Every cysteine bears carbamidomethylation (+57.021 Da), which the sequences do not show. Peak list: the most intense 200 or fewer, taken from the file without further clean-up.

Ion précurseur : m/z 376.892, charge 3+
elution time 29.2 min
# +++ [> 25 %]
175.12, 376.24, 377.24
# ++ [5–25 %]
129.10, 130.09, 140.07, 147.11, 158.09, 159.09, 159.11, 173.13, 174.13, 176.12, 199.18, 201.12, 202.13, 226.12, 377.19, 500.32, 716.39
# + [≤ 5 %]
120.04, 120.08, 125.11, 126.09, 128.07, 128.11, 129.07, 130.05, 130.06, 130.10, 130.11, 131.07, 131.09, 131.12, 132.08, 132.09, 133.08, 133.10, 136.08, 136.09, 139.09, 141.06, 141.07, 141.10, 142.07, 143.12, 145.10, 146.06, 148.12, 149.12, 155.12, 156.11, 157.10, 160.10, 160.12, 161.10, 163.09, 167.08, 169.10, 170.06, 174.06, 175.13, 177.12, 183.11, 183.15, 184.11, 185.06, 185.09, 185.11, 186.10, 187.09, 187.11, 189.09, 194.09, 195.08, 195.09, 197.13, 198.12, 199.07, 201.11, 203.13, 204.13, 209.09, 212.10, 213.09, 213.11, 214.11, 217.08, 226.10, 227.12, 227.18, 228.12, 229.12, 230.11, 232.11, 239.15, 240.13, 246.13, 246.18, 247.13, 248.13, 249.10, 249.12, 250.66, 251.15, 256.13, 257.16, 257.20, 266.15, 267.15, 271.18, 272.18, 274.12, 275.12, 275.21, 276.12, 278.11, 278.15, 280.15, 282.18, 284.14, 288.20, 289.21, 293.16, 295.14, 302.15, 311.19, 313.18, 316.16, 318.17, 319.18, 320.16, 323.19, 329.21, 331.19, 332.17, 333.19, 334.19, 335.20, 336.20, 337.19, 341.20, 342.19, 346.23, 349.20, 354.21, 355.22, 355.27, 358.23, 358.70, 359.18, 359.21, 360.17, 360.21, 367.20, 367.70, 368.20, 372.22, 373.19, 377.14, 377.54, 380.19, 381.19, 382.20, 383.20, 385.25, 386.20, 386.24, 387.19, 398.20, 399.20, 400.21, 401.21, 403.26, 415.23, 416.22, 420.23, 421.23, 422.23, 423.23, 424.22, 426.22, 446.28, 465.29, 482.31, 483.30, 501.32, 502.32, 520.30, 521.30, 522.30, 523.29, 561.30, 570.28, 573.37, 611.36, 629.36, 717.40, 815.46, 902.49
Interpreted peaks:
mz,ion
147.11,y1
275.21,y2
403.26,y3
500.32,y4
250.66,y4 2+
716.39,y6
358.70,y6 2+
815.46,y7
902.49,y8
227.18,b2
129.10,y1-H2O
130.09,y1-NH3
257.20,y2-H2O
385.25,y3-H2O
386.24,y3-NH3
482.31,y4-H2O
611.36,y5-H2O
199.18,a2
148.12,y1 isotope
501.32,y4 isotope
502.32,y4 2nd isotope
717.40,y6 isotope
Interpretation: ILSVSEPQKK (99%)
Matched intensity: 14%
Bond coverage: 7 of 9
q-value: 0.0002
From protein: Lipoprotein (TDE_0730, Q73PR6)
Protein positions: 158-167
Organism: Treponema denticola
Observed mass: 1127.654 Da
Order not fixed by the main ion series: S5-E6

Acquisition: The sample was taken from Treponema denticola ATCC 35405. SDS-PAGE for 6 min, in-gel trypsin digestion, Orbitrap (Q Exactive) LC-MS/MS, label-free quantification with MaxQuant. The sample: strain: ATCC 35405. Proteolytic enzyme: trypsin. These spectra were measured on Q Exactive.